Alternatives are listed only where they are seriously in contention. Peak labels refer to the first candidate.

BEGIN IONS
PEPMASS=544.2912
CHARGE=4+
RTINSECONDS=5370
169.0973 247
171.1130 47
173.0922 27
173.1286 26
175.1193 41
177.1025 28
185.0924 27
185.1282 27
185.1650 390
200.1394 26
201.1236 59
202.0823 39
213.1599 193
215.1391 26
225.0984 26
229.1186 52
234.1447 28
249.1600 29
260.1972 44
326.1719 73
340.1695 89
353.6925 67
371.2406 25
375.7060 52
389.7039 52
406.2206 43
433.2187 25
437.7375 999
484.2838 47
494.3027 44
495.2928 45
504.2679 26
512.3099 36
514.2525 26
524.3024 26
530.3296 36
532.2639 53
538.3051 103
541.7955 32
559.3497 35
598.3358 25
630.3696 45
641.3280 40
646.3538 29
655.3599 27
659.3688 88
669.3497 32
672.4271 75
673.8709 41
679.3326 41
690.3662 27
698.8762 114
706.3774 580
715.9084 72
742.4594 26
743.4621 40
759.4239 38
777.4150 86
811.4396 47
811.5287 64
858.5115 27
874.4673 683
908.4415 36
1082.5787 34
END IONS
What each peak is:
m/z 260.1972: y2
m/z 559.3497: y5
m/z 672.4271: y6
m/z 484.2838: y9++
m/z 1082.5787: y10
m/z 541.7955: y10++
m/z 598.3358: y11++
m/z 655.3599: y12++
m/z 698.8762: y13++
m/z 706.3774: y19+++
m/z 171.1130: b2
m/z 532.2639: b5
m/z 679.3326: b6
m/z 340.1695: b6++
m/z 389.7039: b7++
m/z 433.2187: b8++
m/z 908.4415: b17++
m/z 646.3538: y12-H2O++
m/z 690.3662: y13-NH3++
m/z 514.2525: b5-H2O
m/z 504.2679: a5
Suggested sequence: GLHSHFVSNIDGTHLAEVLK
Certainty: very strong, 99%
Modifications: none | Formula: C97H152N28O29 | Calculated mass: 2173.1280 Da | Precursor error: +3.5 ppm | Explained intensity: 26% | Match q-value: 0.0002 | Protein: Glucose-6-phosphate isomerase (Pgi, P52029) | Location: 182-201 | Protein's organism: Drosophila melanogaster | Observed mass: 2173.136 Da

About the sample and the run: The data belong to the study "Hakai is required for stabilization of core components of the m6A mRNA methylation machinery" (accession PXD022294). The specimen is from Drosophila melanogaster. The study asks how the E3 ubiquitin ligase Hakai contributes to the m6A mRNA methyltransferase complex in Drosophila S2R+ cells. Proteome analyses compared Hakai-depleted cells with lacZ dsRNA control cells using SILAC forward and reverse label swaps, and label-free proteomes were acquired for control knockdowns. Experimental condition: strain: S2R+; material: cells; silac mix: Hakai knockdown (heavy) vs lacZ control knockdown (light), forward. Proteins were proteolysed with trypsin. Fragmentation was carried out by HCD, with Q Exactive Plus as the instrument.